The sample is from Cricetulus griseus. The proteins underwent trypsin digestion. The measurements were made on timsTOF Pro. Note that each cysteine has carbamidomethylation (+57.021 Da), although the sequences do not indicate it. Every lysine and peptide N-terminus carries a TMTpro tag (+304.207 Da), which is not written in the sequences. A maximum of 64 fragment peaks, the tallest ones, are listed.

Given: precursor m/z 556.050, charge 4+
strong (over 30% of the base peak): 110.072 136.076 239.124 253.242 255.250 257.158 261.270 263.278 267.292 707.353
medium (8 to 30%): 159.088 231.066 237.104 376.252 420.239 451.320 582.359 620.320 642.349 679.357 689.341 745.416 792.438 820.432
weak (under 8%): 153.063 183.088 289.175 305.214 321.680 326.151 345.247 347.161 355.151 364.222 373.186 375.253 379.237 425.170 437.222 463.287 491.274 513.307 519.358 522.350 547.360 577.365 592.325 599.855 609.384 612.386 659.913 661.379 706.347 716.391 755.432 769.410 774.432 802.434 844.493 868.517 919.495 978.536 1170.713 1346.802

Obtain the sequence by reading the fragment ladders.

Neutral mass 2220.171 Da (precursor m/z 556.050, 4+).

y ladder as read from the C-terminus, with water plus a proton (19.018) as the base:
y1 451.320: +432.302 = K(+304.21)
y2 522.350: +71.030 = A
y3 609.384: +87.034 = S
y4 769.410: +160.026 = C(+57.02)
Going from the last y ion to the whole peptide (MH+): 1451.77 = a stretch that the mass alone does not identify

b series, read from the N-terminus, beginning at a proton (1.007):
b1 376.252: +375.245 = A with the terminal +304.21
b2 513.307: +137.055 = H
b3 642.349: +129.042 = E
b4 755.432: +113.083 = L/I
b5 868.517: +113.085 = L/I

b 868.517 plus y 769.410 differs from the neutral mass plus two protons by 584.26 = a stretch that the mass alone does not identify

That gives AHELL[gap 584.26]CSAK; these steps do not settle the rest. Any L could be I.

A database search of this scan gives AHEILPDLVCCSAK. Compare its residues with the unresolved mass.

584.26 = PDLVC[+57.0215] (calculated 584.263)
Peptide mass: 2220.189 Da (calculated).

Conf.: fairly high, 90%
Peak assignments: y1 at 451.320 | y2 at 522.350 | y3 at 609.384 | y4 at 769.410 | b1 at 376.252 | b2 at 513.307 | b2²⁺ at 257.158 | b3 at 642.349 | b3²⁺ at 321.680 | b4 at 755.432 | b5 at 868.517 | imm H at 110.072 | intact tag at 305.214
Probably mixed in: DAESLVYMK (3+), giving b2 at 491.274 | y2 at 582.359 | b3 at 620.320 | b4 at 707.353 | y3 at 745.416 | b5 at 820.432 | b6 at 919.495